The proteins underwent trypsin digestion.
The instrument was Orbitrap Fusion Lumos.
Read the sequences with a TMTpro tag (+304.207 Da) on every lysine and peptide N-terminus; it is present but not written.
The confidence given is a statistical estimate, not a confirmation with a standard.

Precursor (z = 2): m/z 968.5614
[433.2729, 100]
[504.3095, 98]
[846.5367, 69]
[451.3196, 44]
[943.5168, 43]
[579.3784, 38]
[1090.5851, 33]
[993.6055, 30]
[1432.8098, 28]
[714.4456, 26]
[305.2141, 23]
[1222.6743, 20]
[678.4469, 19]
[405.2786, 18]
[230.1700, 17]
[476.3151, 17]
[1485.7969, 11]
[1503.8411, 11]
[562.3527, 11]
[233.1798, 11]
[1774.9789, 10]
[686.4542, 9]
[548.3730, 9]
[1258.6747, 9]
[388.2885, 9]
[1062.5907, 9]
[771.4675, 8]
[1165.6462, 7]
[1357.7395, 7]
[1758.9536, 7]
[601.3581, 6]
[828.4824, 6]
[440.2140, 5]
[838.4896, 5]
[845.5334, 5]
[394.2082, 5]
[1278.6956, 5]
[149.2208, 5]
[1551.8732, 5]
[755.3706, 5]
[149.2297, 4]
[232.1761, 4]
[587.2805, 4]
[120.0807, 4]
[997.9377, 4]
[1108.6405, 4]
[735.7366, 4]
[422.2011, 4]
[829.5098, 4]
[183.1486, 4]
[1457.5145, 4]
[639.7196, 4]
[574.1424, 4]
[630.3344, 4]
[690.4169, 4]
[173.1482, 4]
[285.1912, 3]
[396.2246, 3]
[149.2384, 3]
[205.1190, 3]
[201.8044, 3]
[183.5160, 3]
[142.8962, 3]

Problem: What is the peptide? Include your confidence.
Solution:
#1 QAPIGGDFPAVQK (secure)

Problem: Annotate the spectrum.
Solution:
y1: 451.32
y2: 579.38
y3: 678.45
y5: 846.54
y6: 993.61
y7: 1108.64
y8: 1165.65
y9: 1222.67
y11: 1432.81
y12: 1503.84
b1: 433.27
b2: 504.31
b3: 601.36
b4: 714.45
b5: 771.47
b6: 828.48
b7: 943.52
b8: 1090.59
b10: 1258.67
b11: 1357.74
b12: 1485.80
y2-NH3: 562.35
y5-NH3: 829.51
a1: 405.28
a2: 476.32
a4: 686.45
a8: 1062.59
int. PAVQ: 396.22
int. PIGGD: 440.21
int. PIGGDF: 587.28
immonium F: 120.08
whole tag: 305.21